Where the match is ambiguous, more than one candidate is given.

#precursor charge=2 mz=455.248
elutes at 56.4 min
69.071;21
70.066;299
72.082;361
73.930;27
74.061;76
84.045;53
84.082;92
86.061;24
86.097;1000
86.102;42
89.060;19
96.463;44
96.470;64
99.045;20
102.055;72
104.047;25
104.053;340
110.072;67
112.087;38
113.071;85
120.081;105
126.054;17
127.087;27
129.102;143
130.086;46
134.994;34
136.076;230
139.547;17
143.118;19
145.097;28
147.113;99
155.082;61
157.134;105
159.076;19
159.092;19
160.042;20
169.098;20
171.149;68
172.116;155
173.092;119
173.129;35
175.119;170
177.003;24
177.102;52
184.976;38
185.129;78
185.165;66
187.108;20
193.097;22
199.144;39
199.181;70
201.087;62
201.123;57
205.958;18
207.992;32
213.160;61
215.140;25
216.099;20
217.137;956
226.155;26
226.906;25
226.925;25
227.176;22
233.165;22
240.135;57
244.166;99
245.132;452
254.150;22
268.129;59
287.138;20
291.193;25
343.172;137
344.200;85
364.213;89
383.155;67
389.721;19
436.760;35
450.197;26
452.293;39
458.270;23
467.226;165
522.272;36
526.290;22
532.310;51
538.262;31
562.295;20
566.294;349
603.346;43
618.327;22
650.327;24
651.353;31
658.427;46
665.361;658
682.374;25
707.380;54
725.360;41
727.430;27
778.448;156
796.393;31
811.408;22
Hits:
1) MLVVYER, probability 95%
Monoisotopic mass: 908.4790 Da
Bond coverage: 5 of 6
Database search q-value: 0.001
Taxon: Pristionchus pacificus
Interpreted peaks:
72.082 → imm(V)
84.045 → imm(E-H2O)
86.097 → imm(L/I)
102.055 → imm(E)
104.053 → imm(M)
112.087 → imm(R-NH3)
136.076 → imm(Y)
171.149 → internal VV-CO
175.119 → y1
185.165 → internal LV-CO
199.144 → internal VV
213.160 → internal LV
217.137 → a2
245.132 → b2
287.138 → y2-NH3
344.200 → b3
450.197 → y3-NH3
467.226 → y3
566.294 → y4
665.361 → y5
778.448 → y6

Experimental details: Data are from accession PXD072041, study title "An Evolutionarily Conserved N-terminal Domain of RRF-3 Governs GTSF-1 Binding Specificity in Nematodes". Organisms in this study: Caenorhabditis briggsae and Pristionchus pacificus. Sample details: material: whole animals (gravid adults); genotype: wild type; treatment: IgG control (rabbit IgG); time: adult; extract: immunoprecipitation. The peptides come from proteins digested with trypsin. Fragmentation by HCD; spectra measured on Q Exactive Plus.